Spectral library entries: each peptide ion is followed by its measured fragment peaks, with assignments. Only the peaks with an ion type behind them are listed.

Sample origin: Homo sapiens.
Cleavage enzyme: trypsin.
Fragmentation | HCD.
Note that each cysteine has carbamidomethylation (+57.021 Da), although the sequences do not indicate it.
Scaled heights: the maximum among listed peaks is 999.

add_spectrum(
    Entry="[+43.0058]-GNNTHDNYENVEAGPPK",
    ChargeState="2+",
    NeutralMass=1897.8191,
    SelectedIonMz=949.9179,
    data={
    127.087: (55, "internal GP-CO"),
    129.102: (49, "y1-H2O"),
    147.113: (57, "y1"),
    155.081: (114, "internal GP"),
    226.155: (100, "y2-H2O"),
    244.165: (354, "y2"),
    323.208: (92, "y3-H2O"),
    329.120: (77, "b3"),
    341.218: (999, "y3"),
    398.239: (542, "y4"),
    430.167: (97, "b4"),
    469.276: (340, "y5"),
    539.232: (56, "a5"),
    567.227: (91, "b5"),
    598.319: (204, "y6"),
    665.227: (63, "b6-NH3"),
    682.252: (112, "b6"),
    697.388: (77, "y7"),
    735.337: (107, "y13++"),
    796.297: (65, "b7"),
    811.433: (75, "y8"),
    940.473: (97, "y9"),
    941.402: (101, "precursor-NH3++"),
    959.358: (65, "b8"),
    1088.404: (77, "b9"),
    1103.542: (93, "y10"),
    1185.416: (72, "b10-NH3"),
    1202.444: (147, "b10"),
    1217.581: (111, "y11"),
    1332.606: (170, "y12"),
    1469.665: (98, "y13"),
    1470.673: (102, "y13 isotope"),
    1541.589: (46, "b14-NH3")
}
)
Chance of being right: 99%